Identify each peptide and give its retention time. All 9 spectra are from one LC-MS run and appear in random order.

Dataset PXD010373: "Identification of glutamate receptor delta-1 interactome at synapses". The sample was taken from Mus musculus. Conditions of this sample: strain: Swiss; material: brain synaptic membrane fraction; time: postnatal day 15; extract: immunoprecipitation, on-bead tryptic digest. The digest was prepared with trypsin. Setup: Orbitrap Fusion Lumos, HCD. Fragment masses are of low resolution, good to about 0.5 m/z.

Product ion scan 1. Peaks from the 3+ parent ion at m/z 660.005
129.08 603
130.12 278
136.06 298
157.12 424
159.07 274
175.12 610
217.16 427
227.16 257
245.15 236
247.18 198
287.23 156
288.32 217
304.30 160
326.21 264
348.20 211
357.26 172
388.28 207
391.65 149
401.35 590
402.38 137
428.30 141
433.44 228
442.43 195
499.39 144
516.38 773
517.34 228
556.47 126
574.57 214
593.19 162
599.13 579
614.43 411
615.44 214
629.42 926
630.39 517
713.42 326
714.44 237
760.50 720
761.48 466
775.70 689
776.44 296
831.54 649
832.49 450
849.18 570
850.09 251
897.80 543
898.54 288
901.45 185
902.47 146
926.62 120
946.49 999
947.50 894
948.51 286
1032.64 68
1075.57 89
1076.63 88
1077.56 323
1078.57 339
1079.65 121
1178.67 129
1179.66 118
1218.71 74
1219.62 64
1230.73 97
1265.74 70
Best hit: TGKTPEVSTMDAMLDLIR
Est. probability: 99%
Peak labels:
  175.12 y1
  288.32 y2
  401.35 y3
  516.38 y4
  629.42 y5
  760.50 y6
  831.54 y7
  946.49 y8
  1077.56 y9
  1178.67 y10
  1265.74 y11
  159.07 b2
  287.23 b3
  388.28 b4
  614.43 b6
  713.42 b7
  357.26 b7 2+
  901.45 b9
  1032.64 b10
  574.57 b11 2+
  1218.71 b12
  157.12 y1-H2O
  499.39 y4-NH3
  442.43 b9-H2O 2+
  402.38 y3 M+1
  517.34 y4 M+1
  615.44 b6 M+1
  832.49 y7 M+1
  1179.66 y10 M+1
  1219.62 b12 M+1
RT: 76.9 min

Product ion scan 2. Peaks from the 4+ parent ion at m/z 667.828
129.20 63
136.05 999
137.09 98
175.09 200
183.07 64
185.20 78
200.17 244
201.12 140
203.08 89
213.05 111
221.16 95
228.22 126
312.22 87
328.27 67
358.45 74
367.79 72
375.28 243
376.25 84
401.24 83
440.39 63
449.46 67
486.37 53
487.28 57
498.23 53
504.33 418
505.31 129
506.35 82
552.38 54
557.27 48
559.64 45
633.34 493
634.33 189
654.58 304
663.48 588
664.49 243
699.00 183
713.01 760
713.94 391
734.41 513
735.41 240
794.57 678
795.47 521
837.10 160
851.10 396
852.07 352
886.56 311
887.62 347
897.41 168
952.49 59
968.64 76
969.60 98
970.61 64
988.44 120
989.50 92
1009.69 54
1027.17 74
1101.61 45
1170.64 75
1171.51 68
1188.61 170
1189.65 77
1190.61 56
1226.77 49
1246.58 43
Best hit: ERDPFEVDLSHVYLAYTEESLR
Est. probability: 99%
Peak labels:
  175.09 y1
  375.28 y3
  504.33 y4
  633.34 y5
  734.41 y6
  367.79 y6 2+
  897.41 y7
  449.46 y7 2+
  401.24 b3
  498.23 b4
  988.44 b8
  1101.61 b9
  1188.61 b10
  713.01 b12 2+
  794.57 b13 2+
  851.10 b14 2+
  886.56 b15 2+
  486.37 y4-H2O
  487.28 y4-NH3
  1170.64 b10-H2O
  654.58 b11-H2O 2+
  1009.69 b17-H2O 2+
  136.05 imm Y
  376.25 y3 M+1
  505.31 y4 M+1
  634.33 y5 M+1
  735.41 y6 M+1
  989.50 b8 M+1
  1189.65 b10 M+1
RT: 83.9 min

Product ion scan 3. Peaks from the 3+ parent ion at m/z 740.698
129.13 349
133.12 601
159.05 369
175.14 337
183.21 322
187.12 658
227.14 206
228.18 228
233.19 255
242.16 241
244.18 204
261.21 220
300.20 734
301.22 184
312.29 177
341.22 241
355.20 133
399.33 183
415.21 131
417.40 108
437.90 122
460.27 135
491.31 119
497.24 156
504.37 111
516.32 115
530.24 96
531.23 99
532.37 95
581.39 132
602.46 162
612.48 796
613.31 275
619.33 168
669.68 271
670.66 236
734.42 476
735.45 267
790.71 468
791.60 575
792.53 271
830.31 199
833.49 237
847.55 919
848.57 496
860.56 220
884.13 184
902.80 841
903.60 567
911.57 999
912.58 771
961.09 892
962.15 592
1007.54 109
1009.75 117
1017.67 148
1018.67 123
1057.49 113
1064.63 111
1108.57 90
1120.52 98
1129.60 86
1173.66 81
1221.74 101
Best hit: DALVQLIEDYGEGDIEERR
Est. probability: 99%
Peak labels:
  175.14 y1
  460.27 y3
  437.90 y7 2+
  531.23 y9 2+
  612.48 y10 2+
  669.68 y11 2+
  734.42 y12 2+
  790.71 y13 2+
  847.55 y14 2+
  911.57 y15 2+
  961.09 y16 2+
  1017.67 y17 2+
  187.12 b2
  300.20 b3
  399.33 b4
  159.05 a2
RT: 86.5 min

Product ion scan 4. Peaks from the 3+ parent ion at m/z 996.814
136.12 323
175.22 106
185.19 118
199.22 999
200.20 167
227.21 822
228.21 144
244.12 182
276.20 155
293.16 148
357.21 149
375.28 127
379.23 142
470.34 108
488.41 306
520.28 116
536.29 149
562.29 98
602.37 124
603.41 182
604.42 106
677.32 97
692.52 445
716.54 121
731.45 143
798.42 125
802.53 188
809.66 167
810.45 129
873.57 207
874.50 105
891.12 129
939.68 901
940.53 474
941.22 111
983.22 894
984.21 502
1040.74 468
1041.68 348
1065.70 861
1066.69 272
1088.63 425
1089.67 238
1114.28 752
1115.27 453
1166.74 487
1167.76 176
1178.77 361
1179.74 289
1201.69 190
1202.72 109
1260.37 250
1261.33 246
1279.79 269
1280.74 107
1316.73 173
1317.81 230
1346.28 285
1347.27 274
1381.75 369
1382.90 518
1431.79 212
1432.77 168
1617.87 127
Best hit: ILAGDYEFDSPYWDDISQAAKDLVTR
Est. probability: 99%
Peak labels:
  175.22 y1
  276.20 y2
  375.28 y3
  488.41 y4
  603.41 y5
  731.45 y6
  802.53 y7
  873.57 y8
  1088.63 y10
  1201.69 y11
  1316.73 y12
  1431.79 y13
  716.54 y13 2+
  1617.87 y14
  809.66 y14 2+
  891.12 y15 2+
  939.68 y16 2+
  983.22 y17 2+
  1040.74 y18 2+
  1114.28 y19 2+
  1178.77 y20 2+
  1260.37 y21 2+
  1317.81 y22 2+
  1346.28 y23 2+
  1381.75 y24 2+
  227.21 b2
  470.34 b5
  357.21 y3-H2O
  199.22 a2
  136.12 imm Y
  874.50 y8 M+1
  1089.67 y10 M+1
  1202.72 y11 M+1
  1432.77 y13 M+1
RT: 105.6 min

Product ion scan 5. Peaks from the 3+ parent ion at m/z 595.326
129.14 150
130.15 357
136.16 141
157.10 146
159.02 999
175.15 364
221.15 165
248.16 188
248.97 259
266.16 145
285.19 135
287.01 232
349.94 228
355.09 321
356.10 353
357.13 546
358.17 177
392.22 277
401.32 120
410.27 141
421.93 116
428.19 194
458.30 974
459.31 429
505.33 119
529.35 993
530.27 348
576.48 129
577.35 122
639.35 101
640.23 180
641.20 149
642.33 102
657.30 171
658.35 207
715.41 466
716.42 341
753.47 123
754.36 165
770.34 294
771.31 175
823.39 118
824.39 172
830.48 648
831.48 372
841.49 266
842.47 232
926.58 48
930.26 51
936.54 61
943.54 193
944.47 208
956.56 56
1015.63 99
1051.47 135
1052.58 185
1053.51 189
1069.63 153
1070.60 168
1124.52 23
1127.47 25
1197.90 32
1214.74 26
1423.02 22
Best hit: QHPFFLALDWAGLLR
Est. probability: 99%
Peak labels:
  175.15 y1
  401.32 y3
  458.30 y4
  529.35 y5
  715.41 y6
  830.48 y7
  943.54 y8
  1127.47 y10
  266.16 b2
  657.30 b5
  770.34 b6
  841.49 b7
  1069.63 b9
  157.10 y1-H2O
  248.16 b2-H2O
  639.35 b5-H2O
  640.23 b5-NH3
  753.47 b6-NH3
  823.39 b7-H2O
  824.39 b7-NH3
  936.54 b8-H2O
  159.02 imm W
  530.27 y5 M+1
  771.31 b6 M+1
  831.48 y7 M+1
RT: 102.4 min

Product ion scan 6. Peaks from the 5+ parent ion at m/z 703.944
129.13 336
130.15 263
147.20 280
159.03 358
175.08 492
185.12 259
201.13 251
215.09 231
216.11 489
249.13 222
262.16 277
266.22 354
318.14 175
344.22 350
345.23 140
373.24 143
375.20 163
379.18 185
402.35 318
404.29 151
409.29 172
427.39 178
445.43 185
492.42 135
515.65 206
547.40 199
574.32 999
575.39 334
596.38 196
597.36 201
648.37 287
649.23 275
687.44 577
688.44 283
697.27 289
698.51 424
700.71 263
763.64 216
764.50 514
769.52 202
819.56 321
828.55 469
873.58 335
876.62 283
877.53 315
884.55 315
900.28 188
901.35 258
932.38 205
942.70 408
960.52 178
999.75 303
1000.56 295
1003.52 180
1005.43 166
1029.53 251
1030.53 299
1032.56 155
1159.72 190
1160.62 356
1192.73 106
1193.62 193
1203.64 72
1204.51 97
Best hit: AGHLTSVHSPEEHKFINSFGHENSWIGLNDR
Est. probability: 99%
Peak labels:
  175.08 y1
  404.29 y3
  574.32 y5
  687.44 y6
  344.22 y6 2+
  960.52 y8
  1203.64 y10
  1003.52 y17 2+
  129.13 b2
  266.22 b3
  379.18 b4
  402.35 b8 2+
  648.37 b7-H2O
  873.58 y7 or y15 2+
  700.71 parent-H2O 5+
  159.03 imm W
  575.39 y5 M+1
  688.44 y6 M+1
RT: 41.1 min

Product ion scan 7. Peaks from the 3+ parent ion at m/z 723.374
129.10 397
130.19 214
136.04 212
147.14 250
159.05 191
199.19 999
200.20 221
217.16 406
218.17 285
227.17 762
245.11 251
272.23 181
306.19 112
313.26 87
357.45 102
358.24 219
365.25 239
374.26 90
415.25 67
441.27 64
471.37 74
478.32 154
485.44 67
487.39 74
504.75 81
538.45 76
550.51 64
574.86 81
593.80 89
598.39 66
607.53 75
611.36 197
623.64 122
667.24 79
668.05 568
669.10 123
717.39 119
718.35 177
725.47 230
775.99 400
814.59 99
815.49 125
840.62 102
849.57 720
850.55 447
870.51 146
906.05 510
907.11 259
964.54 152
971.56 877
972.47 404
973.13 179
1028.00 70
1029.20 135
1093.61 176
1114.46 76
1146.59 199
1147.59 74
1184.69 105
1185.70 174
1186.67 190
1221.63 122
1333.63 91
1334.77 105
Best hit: IIMLFTDGGEERAQEIFAK
Est. probability: 99%
Peak labels:
  147.14 y1
  218.17 y2
  365.25 y3
  478.32 y4
  607.53 y5
  1334.77 y12
  668.05 y12 2+
  725.47 y13 2+
  775.99 y14 2+
  849.57 y15 2+
  906.05 y16 2+
  971.56 y17 2+
  1028.00 y18 2+
  227.17 b2
  358.24 b3
  471.37 b4
  129.10 y1-H2O
  718.35 y6-NH3
  840.62 y15-H2O 2+
  199.19 a2
RT: 71.7 min

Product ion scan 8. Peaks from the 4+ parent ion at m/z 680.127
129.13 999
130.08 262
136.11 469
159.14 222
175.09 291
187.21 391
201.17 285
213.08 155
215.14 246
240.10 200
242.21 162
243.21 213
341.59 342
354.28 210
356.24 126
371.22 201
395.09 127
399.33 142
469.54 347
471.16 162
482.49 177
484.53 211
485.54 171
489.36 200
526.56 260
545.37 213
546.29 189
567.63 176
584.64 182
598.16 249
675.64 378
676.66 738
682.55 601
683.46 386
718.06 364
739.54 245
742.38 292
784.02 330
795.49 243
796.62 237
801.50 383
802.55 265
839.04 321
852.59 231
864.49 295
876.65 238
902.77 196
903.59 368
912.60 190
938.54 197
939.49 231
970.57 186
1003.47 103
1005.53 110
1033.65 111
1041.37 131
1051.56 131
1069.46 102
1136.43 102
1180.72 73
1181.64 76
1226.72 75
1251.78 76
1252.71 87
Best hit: KEIEELKQELILAEIHNGVEQVR
Est. probability: 99%
Peak labels:
  175.09 y1
  801.50 y7
  938.54 y8
  1051.56 y9
  526.56 y9 2+
  1180.72 y10
  1251.78 y11
  682.55 y12 2+
  739.54 y13 2+
  371.22 b3
  742.38 b6
  240.10 b2-H2O
  354.28 b3-NH3
  970.57 a8
  675.64 parent-H2O 4+
RT: 59.3 min

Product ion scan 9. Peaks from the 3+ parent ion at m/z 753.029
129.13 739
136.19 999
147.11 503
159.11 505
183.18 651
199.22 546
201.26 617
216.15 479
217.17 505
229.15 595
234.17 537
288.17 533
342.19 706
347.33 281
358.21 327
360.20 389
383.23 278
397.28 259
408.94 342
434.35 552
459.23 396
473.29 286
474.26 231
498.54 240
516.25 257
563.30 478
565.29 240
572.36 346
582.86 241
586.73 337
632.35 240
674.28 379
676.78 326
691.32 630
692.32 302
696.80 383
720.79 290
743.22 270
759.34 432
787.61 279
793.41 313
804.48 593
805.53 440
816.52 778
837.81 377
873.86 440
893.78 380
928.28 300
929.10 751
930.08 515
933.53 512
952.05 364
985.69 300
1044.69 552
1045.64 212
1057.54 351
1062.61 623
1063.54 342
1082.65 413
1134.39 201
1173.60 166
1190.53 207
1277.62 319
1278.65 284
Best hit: IDIMVGMGYSQEEIQESLSK
Est. probability: 99%
Peak labels:
  147.11 y1
  234.17 y2
  347.33 y3
  434.35 y4
  563.30 y5
  691.32 y6
  804.48 y7
  933.53 y8
  1062.61 y9
  1190.53 y10
  1277.62 y11
  720.79 y12 2+
  229.15 b2
  342.19 b3
  473.29 b4
  572.36 b5
  129.13 y1-H2O
  1173.60 y10-NH3
  136.19 imm Y
  692.32 y6 M+1
  1063.54 y9 M+1
  1278.65 y11 M+1
RT: 82.2 min